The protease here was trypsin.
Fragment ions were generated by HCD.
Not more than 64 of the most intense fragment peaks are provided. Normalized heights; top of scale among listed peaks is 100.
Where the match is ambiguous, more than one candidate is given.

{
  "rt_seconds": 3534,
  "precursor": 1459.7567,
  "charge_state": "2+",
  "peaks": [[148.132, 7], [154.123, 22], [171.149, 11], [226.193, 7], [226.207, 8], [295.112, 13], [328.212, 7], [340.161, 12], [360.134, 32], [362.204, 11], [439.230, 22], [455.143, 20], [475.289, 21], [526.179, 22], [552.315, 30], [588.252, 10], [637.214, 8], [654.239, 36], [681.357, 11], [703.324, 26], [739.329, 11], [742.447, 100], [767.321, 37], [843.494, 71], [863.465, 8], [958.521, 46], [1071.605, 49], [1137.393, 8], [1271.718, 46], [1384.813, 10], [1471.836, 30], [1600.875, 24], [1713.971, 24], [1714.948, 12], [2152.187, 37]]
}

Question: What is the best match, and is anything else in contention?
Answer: FM[Oxidation]C[Carbamidomethyl]AQLPNQVLESISIIDTPGILSGAK
Chance of being right: 0.99

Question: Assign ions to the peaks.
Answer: y8 at 742.447; y9 at 843.494; y11 at 1071.605; y13 at 1271.718; y10 at 958.521; b6 at 767.321; y21 at 2152.187; b5 at 654.239; int. C[Carbamidomethyl]AQ at 360.134; int. PNQVL at 552.315; y15 at 1471.836; b6-CH4SO at 703.324; y17 at 1713.971; y16 at 1600.875; int. PNQV at 439.230; b4 at 526.179; y5 at 475.289; b3 at 455.143; b2 at 295.112; int. PNQ at 340.161; int. PNQVLE at 681.357; y4 at 362.204; a6 at 739.329; y14 at 1384.813; b5-NH3 at 637.214

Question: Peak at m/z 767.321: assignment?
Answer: It is b6 at m/z 767.321: the first 6 residues (FMCAQL), charge 1+.

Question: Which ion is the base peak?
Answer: m/z 742.447 is y8: the last 8 residues (PGILSGAK), charge 1+.